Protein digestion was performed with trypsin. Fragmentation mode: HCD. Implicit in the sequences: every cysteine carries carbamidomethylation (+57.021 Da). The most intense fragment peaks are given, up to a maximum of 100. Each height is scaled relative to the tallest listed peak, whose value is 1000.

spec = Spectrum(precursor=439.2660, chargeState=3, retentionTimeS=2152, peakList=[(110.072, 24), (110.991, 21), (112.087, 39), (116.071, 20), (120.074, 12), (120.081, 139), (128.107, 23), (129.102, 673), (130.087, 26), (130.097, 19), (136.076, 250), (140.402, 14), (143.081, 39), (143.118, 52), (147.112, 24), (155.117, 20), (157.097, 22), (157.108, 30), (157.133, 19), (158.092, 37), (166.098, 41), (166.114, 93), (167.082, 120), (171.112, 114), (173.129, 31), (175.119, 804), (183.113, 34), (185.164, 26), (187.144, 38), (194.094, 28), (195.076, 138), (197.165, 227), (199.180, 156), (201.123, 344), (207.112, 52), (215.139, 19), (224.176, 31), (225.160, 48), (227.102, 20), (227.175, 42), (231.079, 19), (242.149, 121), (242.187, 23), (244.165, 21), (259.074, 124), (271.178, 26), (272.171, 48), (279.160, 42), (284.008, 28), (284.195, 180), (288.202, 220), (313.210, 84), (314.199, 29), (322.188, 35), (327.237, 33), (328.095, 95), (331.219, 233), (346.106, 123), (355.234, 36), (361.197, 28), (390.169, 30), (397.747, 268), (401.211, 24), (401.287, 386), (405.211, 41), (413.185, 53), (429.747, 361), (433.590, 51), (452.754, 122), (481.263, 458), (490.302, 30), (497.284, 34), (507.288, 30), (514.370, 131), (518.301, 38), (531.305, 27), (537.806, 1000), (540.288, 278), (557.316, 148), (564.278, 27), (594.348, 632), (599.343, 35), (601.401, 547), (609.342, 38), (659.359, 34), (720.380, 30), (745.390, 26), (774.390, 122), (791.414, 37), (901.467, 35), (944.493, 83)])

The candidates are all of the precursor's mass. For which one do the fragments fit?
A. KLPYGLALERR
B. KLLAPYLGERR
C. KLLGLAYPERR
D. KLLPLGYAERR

C, which is KLLGLAYPERR. b and y ions that find a matching peak: 6 for A, 7 for B, 12 for C and 8 for D.

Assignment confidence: high, 99%
Assignments: 112.087 = immonium R-17, 136.076 = immonium Y, 143.118 = internal-LG-28, 157.108 = y1-18, 158.092 = y1-17, 166.114 = y2^2, 171.112 = internal-LG, 175.119 = y1, 199.180 = internal-LL-28, 224.176 = b2-18, 225.160 = b2-17, 227.102 = internal-PE, 227.175 = internal-LL, 242.149 = internal-GLA, 242.187 = b2, 279.160 = y4^2, 284.195 = internal-LLG, 313.210 = y2-18, 331.219 = y2, 355.234 = internal-LGLA, 405.211 = internal-GLAY, 433.590 = precursor-17^3, 452.754 = y7^2, 481.263 = y8^2, 537.806 = y9^2, 540.288 = y4-17, 557.316 = y4, 594.348 = y10^2, 720.380 = y5, 774.390 = y6-17, 791.414 = y6, 944.493 = y8-17